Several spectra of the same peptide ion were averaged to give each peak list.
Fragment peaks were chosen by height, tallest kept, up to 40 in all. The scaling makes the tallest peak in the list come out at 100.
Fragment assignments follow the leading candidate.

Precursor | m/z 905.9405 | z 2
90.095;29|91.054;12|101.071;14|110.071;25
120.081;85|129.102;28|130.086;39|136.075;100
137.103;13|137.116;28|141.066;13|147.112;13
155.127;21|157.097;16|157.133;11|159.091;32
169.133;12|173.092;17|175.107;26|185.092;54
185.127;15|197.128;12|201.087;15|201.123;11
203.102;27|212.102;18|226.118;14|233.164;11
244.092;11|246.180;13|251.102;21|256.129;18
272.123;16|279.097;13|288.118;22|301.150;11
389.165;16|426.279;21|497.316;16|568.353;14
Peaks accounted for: y1 = 155.13, y4 = 426.28, y5 = 497.32, y6 = 568.35, b2 = 203.10, b4 = 389.17, y1-18 = 137.12, b2-18 = 185.09, b3-18 = 256.13, a2 = 175.11, DAG internal = 244.09, TAD internal = 288.12, AASA internal = 301.15, immonium Y = 136.08, immonium W = 159.09
Proposed peptide: TTADYVDAGYWAASAIK(+8)
Estimated probability: 0.90
Modified residues: a heavy SILAC label on K17
Molecular formula: C76[13C]6H119N17[15N]2O27
Calculated monoisotopic mass: 1809.8665 Da
Share of listed intensity explained: 46%
From protein: Phosphoserine aminotransferase (serC, P23721)
Residues: 92-108
Order not fixed by the main ion series: A3-D4, Y5-W11, S14-I16

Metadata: Origin (species): Escherichia coli. Ions fragmented via HCD.